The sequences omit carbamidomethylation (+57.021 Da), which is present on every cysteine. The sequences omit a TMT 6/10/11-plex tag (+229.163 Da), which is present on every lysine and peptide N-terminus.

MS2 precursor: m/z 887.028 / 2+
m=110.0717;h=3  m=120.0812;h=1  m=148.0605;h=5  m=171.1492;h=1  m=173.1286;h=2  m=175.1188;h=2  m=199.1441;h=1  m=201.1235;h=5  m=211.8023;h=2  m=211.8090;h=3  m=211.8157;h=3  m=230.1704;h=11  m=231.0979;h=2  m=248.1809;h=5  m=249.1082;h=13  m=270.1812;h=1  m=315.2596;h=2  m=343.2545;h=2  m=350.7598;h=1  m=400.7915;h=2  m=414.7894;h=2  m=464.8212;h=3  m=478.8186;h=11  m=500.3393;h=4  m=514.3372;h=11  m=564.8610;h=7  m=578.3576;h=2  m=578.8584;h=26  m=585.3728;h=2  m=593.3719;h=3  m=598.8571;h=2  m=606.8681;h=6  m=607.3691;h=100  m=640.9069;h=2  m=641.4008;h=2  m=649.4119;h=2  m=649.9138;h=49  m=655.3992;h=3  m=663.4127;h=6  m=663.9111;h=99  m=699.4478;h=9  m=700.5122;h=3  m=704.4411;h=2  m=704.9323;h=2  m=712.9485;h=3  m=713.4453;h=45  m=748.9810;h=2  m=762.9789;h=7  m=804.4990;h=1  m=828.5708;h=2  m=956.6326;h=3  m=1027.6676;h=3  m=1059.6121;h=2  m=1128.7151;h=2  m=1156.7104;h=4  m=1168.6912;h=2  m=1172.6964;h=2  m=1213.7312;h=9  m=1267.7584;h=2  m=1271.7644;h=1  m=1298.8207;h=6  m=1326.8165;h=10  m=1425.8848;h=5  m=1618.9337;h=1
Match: LKQQAEGLVVTE
Match confidence: 0.99
Elemental formula: C73[13C]8H139N17[15N]2O24
Share of listed intensity explained: 71%
Bond coverage: 11 of 11
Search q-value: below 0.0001
Source protein: Small ribosomal subunit protein bS1 (rpsA, P46228)
Position in protein: 296-307
Precursor neutral mass: 1772.041 Da
Order taken from the database: none
Marked peaks:
m=110.0717;h=3 [?]  m=120.0812;h=1 [?]  m=148.0605;h=5 [y1]  m=171.1492;h=1 [internal-VV-CO]  m=173.1286;h=2 [internal-VT-CO]  m=175.1188;h=2 [?]  m=199.1441;h=1 [internal-VV]  m=201.1235;h=5 [internal-VT]  m=211.8023;h=2 [?]  m=211.8090;h=3 [?]  m=211.8157;h=3 [?]  m=230.1704;h=11 [tag ion]  m=231.0979;h=2 [y2-H2O]  m=248.1809;h=5 [?]  m=249.1082;h=13 [y2]  m=270.1812;h=1 [internal-GLV]  m=315.2596;h=2 [a1]  m=343.2545;h=2 [b1]  m=350.7598;h=1 [?]  m=400.7915;h=2 [?]  m=414.7894;h=2 [?]  m=464.8212;h=3 [?]  m=478.8186;h=11 [?]  m=500.3393;h=4 [?]  m=514.3372;h=11 [?]  m=564.8610;h=7 [?]  m=578.3576;h=2 [?]  m=578.8584;h=26 [b6++]  m=585.3728;h=2 [?]  m=593.3719;h=3 [?]  m=598.8571;h=2 [b7-NH3++]  m=606.8681;h=6 [?]  m=607.3691;h=100 [b7++]  m=640.9069;h=2 [?]  m=641.4008;h=2 [?]  m=649.4119;h=2 [?]  m=649.9138;h=49 [?]  m=655.3992;h=3 [b8-NH3++]  m=663.4127;h=6 [?]  m=663.9111;h=99 [b8++]  m=699.4478;h=9 [?]  m=700.5122;h=3 [b2]  m=704.4411;h=2 [b9-H2O++]  m=704.9323;h=2 [b9-NH3++]  m=712.9485;h=3 [?]  m=713.4453;h=45 [b9++]  m=748.9810;h=2 [?]  m=762.9789;h=7 [b10++]  m=804.4990;h=1 [b11-H2O++]  m=828.5708;h=2 [b3]  m=956.6326;h=3 [b4]  m=1027.6676;h=3 [b5]  m=1059.6121;h=2 [?]  m=1128.7151;h=2 [a6]  m=1156.7104;h=4 [b6]  m=1168.6912;h=2 [?]  m=1172.6964;h=2 [?]  m=1213.7312;h=9 [b7]  m=1267.7584;h=2 [?]  m=1271.7644;h=1 [?]  m=1298.8207;h=6 [a8]  m=1326.8165;h=10 [b8]  m=1425.8848;h=5 [b9]  m=1618.9337;h=1 [?]

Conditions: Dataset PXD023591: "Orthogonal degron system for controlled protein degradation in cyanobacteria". Derived from Synechococcus elongatus PCC 7942 = FACHB-805. Sample conditions: strain: PCC 7942; method: TMT labelling, nanoLC-MS/MS Q Exactive HF-X, HCD DDA; mixed conditions: uninduced, 2 h induced, 4 h induced degron system (3 replicates each). The proteins had been digested by trypsin.